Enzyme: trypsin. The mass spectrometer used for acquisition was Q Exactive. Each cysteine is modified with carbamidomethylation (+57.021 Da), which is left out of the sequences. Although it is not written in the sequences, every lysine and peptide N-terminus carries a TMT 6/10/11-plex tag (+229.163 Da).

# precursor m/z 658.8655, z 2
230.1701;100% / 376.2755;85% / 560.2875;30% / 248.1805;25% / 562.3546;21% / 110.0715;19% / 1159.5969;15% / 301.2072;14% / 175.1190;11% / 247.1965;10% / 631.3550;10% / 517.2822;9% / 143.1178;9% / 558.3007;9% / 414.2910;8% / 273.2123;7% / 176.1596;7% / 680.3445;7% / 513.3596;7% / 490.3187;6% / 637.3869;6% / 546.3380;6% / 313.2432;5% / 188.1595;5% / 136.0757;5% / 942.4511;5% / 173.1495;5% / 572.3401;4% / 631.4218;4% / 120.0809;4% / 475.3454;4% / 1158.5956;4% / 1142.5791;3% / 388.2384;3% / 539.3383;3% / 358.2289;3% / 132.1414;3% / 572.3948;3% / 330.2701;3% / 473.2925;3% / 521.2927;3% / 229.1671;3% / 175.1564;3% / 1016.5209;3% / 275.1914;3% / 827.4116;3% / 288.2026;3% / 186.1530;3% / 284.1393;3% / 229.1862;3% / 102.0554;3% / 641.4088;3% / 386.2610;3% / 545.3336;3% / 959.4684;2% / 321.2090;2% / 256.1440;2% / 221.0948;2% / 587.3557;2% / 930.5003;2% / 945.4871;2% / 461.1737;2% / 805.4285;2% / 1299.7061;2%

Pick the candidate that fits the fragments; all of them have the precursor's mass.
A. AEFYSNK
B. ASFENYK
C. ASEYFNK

The answer is C.

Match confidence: 0.99
Identified fragments:
  376.28 y1
  490.32 y2
  637.39 y3
  1016.52 y6
  301.21 b1
  388.24 b2
  517.28 b3
  680.34 b4
  827.41 b5
  473.29 y2-NH3
  273.21 a1
  102.06 immonium E
  120.08 immonium F
  136.08 immonium Y
  230.17 cleaved tag